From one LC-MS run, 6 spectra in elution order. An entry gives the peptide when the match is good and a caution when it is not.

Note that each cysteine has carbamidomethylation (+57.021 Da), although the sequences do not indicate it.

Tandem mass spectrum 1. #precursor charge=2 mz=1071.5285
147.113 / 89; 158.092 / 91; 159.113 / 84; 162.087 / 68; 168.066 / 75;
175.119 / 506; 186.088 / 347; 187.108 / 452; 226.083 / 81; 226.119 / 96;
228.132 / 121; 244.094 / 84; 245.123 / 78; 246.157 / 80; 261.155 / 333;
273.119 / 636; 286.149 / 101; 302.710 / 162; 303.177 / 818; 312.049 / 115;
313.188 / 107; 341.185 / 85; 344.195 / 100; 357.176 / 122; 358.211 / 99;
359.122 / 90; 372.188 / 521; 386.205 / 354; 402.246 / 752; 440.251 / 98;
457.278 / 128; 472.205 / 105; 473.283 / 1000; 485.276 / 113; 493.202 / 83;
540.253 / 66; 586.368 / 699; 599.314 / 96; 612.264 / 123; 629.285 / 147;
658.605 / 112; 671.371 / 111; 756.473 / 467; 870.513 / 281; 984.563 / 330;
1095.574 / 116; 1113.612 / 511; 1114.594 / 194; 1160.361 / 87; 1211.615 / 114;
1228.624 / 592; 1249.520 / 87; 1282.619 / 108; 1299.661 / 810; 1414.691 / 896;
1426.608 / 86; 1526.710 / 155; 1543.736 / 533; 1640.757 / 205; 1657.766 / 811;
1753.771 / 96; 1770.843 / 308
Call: VSGQLNEDADENNGLLAVQR (confidence 0.99)
Mods: none | Theoretical neutral mass: 2141.0349 Da | Protein: Basement membrane proteoglycan (unc-52, Q06561)
Interpreted peaks: 175.119 y1 +R, 303.177 y2 +Q, 402.246 y3 +V, 473.283 y4 +A, 586.368 y5 +L, 756.473 y7 +GL, 870.513 y8 +N, 984.563 y9 +N, 1113.612 y10 +E, 1228.624 y11 +D, 1299.661 y12 +A, 1414.691 y13 +D, 1543.736 y14 +E, 1657.766 y15 +N, 1770.843 y16 +L, 187.108 b2 +VS, 372.188 b4 +GQ, 485.276 b5 +L, 599.314 b6 +N, 158.092 y1-NH3, 286.149 y2-NH3, 1211.615 y11-NH3, 1526.710 y14-NH3, 1640.757 y15-NH3, 226.119 b3-H2O, 159.113 a2, 344.195 a4, 457.278 a5, 186.088 internal-GQ, 226.083 internal-NE-H2O, 228.132 internal-LN, 244.094 internal-NE, 273.119 internal-SGQ, 357.176 internal-LNE, 359.122 internal-NED, 386.205 internal-SGQL, 472.205 internal-LNED

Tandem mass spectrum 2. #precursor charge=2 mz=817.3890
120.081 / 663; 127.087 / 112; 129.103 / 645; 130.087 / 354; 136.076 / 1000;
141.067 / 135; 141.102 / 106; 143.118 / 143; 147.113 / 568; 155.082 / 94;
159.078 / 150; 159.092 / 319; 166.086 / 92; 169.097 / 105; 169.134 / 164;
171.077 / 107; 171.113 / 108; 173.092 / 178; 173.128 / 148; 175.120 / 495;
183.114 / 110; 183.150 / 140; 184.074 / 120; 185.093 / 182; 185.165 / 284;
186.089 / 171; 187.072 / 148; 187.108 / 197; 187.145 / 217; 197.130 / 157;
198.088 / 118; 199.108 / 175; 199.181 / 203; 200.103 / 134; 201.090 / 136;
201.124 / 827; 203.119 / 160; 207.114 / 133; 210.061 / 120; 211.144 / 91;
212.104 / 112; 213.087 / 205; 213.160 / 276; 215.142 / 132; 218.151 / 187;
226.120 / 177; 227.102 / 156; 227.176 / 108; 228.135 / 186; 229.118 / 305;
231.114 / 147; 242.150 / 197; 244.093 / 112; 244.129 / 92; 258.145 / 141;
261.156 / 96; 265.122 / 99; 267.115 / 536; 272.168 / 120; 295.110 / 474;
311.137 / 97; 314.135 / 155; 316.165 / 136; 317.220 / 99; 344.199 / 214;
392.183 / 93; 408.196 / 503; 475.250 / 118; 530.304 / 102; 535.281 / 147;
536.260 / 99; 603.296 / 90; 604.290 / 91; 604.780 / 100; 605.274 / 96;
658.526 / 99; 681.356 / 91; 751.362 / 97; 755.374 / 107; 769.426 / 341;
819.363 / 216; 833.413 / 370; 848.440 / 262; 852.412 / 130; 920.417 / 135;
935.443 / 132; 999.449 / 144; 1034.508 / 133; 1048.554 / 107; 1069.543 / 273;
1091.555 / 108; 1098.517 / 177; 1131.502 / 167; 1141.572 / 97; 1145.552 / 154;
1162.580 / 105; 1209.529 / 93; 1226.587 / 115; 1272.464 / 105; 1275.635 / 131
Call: M[+15.9949]FIQVM[+15.9949]TFEQAEK (confidence 0.99)
Mods: oxidation on M1 and oxidation on M6 | Theoretical neutral mass: 1632.7528 Da
Interpreted peaks: 147.113 y1 +K, 475.250 y4 +QAE, 604.290 y5 +E, 751.362 y6 +F, 852.412 y7 +T, 999.449 y8 +M[+15.9949], 1098.517 y9 +V, 1226.587 y10 +Q, 295.110 b2 +M[+15.9949]F, 408.196 b3 +I, 536.260 b4 +Q, 129.103 y1-H2O, 130.087 y1-NH3, 258.145 y2-H2O, 935.443 y8-CH4SO, 1162.580 y10-CH4SO, 604.780 y10-H2O(2+), 605.274 y10-NH3(2+), 231.114 b2-CH4SO, 344.199 b3-CH4SO, 267.115 a2, 120.081 Imm-F

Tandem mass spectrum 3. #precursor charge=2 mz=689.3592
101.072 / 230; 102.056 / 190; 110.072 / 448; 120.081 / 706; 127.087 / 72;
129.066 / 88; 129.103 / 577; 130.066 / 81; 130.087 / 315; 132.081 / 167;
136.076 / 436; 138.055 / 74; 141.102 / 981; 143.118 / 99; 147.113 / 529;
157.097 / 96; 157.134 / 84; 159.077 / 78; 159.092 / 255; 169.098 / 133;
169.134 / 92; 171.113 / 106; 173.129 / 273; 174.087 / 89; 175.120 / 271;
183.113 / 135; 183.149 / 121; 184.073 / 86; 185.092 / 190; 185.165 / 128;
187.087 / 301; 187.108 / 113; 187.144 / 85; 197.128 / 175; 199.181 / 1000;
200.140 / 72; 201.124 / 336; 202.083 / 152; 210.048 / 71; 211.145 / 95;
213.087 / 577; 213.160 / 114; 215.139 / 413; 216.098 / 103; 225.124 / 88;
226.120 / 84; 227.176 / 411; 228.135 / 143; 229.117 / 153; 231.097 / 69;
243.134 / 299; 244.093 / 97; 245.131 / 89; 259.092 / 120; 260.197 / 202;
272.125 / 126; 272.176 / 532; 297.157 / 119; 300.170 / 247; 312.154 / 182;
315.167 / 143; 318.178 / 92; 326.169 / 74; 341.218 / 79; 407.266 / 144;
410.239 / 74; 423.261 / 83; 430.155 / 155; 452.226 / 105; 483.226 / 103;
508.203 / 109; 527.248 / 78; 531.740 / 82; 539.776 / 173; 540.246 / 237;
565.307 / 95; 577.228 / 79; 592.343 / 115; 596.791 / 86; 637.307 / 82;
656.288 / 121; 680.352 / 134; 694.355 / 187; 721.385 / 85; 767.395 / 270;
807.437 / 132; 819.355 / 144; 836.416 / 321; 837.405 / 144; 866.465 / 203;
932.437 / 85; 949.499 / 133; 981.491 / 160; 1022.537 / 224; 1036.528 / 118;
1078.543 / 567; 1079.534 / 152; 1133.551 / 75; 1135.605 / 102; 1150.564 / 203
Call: LWPDVSGAEYIK (confidence 0.99)
Mods: none | Theoretical neutral mass: 1376.6976 Da | Protein: Lysine-specific demethylase 7 homolog (jmjd-1.2, Q9GYI0)
Interpreted peaks: 147.113 y1 +K, 260.197 y2 +I, 423.261 y3 +Y, 767.395 y7, 866.465 y8 +V, 981.491 y9 +D, 1078.543 y10 +P, 539.776 y10(2+), 300.170 b2 +LW, 129.103 y1-H2O, 130.087 y1-NH3, 272.176 a2, 216.098 internal-SGA, 312.154 internal-PDV, 315.167 internal-VSGA, 527.248 internal-PDVSGA, 102.056 Imm-E, 136.076 Imm-Y, 159.092 Imm-W
Probably co-isolated: LLNSIDENAFLK [z=2] - 227.176 b2, 341.218 b3, 407.266 y3, 592.343 y5, 721.385 y6, 836.416 y7, 949.499 y8, 1036.528 y9

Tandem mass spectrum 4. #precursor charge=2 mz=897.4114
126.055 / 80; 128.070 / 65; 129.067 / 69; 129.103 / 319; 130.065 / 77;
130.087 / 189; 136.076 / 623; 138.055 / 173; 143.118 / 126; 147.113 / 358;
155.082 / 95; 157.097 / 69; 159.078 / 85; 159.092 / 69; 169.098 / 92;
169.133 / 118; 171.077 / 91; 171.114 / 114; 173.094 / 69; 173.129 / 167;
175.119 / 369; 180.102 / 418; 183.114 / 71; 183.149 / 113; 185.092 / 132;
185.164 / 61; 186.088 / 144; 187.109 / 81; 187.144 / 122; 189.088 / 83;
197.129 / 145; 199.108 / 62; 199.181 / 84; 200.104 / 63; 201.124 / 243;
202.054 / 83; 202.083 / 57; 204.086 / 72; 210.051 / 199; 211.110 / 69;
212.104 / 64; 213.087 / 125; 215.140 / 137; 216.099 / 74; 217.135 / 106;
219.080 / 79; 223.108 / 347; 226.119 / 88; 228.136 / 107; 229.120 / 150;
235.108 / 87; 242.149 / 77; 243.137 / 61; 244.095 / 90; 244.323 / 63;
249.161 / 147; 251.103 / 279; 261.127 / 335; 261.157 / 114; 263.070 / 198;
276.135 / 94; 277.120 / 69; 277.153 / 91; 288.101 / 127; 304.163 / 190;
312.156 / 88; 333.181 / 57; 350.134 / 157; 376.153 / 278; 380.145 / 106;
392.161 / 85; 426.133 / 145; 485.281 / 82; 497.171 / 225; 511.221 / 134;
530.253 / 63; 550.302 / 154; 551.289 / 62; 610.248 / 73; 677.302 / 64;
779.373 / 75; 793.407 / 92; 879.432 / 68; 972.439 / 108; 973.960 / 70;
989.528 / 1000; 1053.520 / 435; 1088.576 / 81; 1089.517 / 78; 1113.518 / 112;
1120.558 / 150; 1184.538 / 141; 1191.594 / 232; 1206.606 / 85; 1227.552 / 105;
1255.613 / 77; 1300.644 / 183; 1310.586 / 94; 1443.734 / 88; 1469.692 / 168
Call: IM[+15.9949]DYAMPYM[+15.9949]IQVMR (confidence 0.65); or IM[+15.9949]DYAMPYMIQVM[+15.9949]R (confidence 0.35)
Protein: Probable clathrin heavy chain 1 (chc-1, P34574)
Interpreted peaks for the first candidate: 175.119 y1 +R, 793.407 y6, 1053.520 y8 +PY, 1255.613 y10 +AM, 261.127 b2 +IM[+15.9949], 376.153 b3 +D, 610.248 b5 +YA, 989.528 y8-CH4SO, 1120.558 y9-CH4SO, 1469.692 y12-CH4SO, 197.129 b2-CH4SO, 312.156 b3-CH4SO, 677.302 b6-CH4SO, 136.076 Imm-Y

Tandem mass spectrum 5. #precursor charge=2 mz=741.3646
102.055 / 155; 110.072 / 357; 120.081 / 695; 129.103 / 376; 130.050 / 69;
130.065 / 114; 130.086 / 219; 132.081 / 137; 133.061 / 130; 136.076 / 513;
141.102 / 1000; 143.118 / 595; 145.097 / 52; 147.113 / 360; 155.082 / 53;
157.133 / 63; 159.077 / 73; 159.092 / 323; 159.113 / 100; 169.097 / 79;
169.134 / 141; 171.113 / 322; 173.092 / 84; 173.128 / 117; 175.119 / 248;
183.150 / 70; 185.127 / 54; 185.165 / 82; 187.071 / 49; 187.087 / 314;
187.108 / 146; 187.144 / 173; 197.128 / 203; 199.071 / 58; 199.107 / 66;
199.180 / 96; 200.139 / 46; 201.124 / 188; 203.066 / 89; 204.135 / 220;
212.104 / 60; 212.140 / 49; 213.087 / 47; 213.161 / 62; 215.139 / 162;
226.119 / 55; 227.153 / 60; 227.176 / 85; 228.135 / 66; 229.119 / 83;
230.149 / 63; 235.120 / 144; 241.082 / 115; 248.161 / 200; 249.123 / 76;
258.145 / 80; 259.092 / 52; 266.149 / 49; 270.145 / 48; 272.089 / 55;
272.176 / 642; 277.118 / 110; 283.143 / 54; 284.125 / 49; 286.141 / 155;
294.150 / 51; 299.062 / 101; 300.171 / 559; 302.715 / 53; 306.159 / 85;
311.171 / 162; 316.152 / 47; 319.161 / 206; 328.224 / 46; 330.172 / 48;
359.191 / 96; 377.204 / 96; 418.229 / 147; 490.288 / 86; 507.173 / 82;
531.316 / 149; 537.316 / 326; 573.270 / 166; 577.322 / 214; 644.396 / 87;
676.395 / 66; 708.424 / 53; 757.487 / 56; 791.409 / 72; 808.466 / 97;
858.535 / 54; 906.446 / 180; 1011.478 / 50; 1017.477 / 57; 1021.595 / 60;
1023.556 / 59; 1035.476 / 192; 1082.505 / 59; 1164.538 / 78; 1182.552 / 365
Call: LWFEDDVSLETK (confidence 0.99)
Mods: none | Theoretical neutral mass: 1480.7086 Da | Protein: Hypoxia up-regulated protein 1 (CELE_T14G8.3, Q22515)
Interpreted peaks: 147.113 y1 +K, 248.161 y2 +T, 377.204 y3 +E, 490.288 y4 +L, 577.322 y5 +S, 676.395 y6 +V, 791.409 y7 +D, 906.446 y8 +D, 1035.476 y9 +E, 1182.552 y10 +F, 300.171 b2 +LW, 129.103 y1-H2O, 130.086 y1-NH3, 230.149 y2-H2O, 359.191 y3-H2O, 1017.477 y9-H2O, 1164.538 y10-H2O, 272.176 a2, 507.173 internal-FEDD, 102.055 Imm-E, 120.081 Imm-F, 159.092 Imm-W

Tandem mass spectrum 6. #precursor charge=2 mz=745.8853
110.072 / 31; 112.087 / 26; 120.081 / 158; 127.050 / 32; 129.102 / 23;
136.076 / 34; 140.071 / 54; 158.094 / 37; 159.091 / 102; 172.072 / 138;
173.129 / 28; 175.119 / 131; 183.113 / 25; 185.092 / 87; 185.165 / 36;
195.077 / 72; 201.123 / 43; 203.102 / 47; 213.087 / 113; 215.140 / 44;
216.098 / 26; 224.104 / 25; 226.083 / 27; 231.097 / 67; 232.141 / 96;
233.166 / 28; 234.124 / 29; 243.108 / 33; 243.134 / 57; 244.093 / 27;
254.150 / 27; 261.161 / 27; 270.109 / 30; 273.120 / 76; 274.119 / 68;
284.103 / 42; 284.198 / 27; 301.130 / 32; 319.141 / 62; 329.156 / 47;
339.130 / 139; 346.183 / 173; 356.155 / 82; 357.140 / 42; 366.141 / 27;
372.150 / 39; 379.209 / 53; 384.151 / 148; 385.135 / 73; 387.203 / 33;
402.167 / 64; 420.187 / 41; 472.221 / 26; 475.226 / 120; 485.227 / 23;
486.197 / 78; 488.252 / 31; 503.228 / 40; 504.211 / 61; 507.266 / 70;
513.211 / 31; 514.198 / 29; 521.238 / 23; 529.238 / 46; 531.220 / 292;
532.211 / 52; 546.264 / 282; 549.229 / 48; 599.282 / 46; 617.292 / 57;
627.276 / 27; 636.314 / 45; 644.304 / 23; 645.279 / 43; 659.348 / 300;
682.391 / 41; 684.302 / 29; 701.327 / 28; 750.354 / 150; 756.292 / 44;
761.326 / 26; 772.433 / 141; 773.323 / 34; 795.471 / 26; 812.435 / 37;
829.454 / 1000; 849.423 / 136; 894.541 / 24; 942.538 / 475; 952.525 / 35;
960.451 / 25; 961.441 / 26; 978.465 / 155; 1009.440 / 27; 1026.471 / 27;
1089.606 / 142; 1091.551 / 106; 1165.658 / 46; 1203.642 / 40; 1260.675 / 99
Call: ETGNFLGLLAENGR (confidence 0.99)
Mods: none | Theoretical neutral mass: 1489.7525 Da | Protein: Oligomycin sensitivity conferral protein (atp-3, Q7JNG1)
Interpreted peaks: 175.119 y1 +R, 232.141 y2 +G, 346.183 y3 +N, 475.226 y4 +E, 546.264 y5 +A, 659.348 y6 +L, 772.433 y7 +L, 829.454 y8 +G, 942.538 y9 +L, 1089.606 y10 +F, 1203.642 y11 +N, 1260.675 y12 +G, 231.097 b2 +ET, 549.229 b5 +GNF, 158.094 y1-NH3, 329.156 y3-NH3, 529.238 y5-NH3, 213.087 b2-H2O, 270.109 b3-H2O, 384.151 b4-H2O, 385.135 b4-NH3, 531.220 b5-H2O, 644.304 b6-H2O, 701.327 b7-H2O, 203.102 a2, 521.238 a5, 172.072 internal-GN, 216.098 internal-EN-CO, 226.083 internal-EN-H2O, 233.166 internal-FL-CO, 244.093 internal-EN, 261.161 internal-FL, 273.120 internal-TGN, 284.198 internal-LGL, 319.141 internal-GNF, 372.150 internal-AENG, 420.187 internal-TGNF, 112.087 Imm-R-NH3, 120.081 Imm-F
Probably co-isolated: WNTENQLGTVIEVNEQFGR [z=3] - 301.130 b2, 379.209 y3, 507.266 y4, 636.314 y5, 750.354 y6, 773.323 b6, 849.423 y7, 978.465 y8, 1091.551 y9

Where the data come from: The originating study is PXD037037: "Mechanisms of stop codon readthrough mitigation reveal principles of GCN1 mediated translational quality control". Species in the dataset: Caenorhabditis elegans and Homo sapiens. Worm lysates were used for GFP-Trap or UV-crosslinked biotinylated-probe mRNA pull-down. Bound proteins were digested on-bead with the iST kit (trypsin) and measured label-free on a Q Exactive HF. Cleaved with trypsin. Spectra were acquired by HCD fragmentation; the instrument was Q Exactive HF.